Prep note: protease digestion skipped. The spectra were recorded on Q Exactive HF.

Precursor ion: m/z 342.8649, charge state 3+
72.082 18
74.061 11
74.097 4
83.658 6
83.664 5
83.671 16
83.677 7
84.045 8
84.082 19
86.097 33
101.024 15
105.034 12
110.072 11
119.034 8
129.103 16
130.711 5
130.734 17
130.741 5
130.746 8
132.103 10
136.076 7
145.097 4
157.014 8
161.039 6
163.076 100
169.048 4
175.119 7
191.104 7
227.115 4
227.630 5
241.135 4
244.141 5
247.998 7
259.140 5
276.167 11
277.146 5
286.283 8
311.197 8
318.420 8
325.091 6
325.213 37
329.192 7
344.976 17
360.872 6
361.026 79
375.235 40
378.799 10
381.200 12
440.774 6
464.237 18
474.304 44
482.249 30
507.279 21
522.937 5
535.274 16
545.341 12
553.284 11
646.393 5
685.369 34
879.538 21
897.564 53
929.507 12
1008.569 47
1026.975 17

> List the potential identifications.
SRHTAVVTR [99%]

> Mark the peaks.
72.082 = imm(V), 74.061 = imm(T), 110.072 = imm(H), 175.119 = y1, 191.104 = b3++, 227.115 = b2-NH3, 244.141 = b2, 259.140 = y2-NH3, 276.167 = y2, 277.146 = b5++, 375.235 = y3, 381.200 = b3, 464.237 = b4-H2O, 474.304 = y4, 482.249 = b4, 535.274 = b5-H2O, 545.341 = y5, 553.284 = b5, 646.393 = y6